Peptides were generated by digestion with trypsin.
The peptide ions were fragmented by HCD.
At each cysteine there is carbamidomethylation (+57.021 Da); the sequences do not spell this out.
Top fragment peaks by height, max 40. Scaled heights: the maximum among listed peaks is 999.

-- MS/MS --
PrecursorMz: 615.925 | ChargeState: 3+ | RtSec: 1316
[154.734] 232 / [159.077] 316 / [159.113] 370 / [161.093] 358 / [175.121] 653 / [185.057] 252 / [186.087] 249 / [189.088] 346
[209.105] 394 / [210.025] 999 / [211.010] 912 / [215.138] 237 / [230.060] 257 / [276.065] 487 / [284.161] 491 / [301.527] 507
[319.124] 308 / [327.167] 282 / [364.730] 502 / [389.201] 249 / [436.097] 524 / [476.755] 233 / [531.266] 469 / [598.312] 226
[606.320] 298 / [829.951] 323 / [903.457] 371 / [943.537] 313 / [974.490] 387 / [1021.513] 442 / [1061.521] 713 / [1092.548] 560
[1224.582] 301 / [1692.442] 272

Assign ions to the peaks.
y1 175.121; y7 903.457; y8 974.490; y9 1061.521; y9++ 531.266; y10 1224.582; b2 276.065; b3 436.097

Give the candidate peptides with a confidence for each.
CDCWYSANDEEKIR 0.99

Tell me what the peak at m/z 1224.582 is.
The peak at m/z 1224.582 belongs to y10, i.e. the last 10 residues (YSANDEEKIR), charge 1+.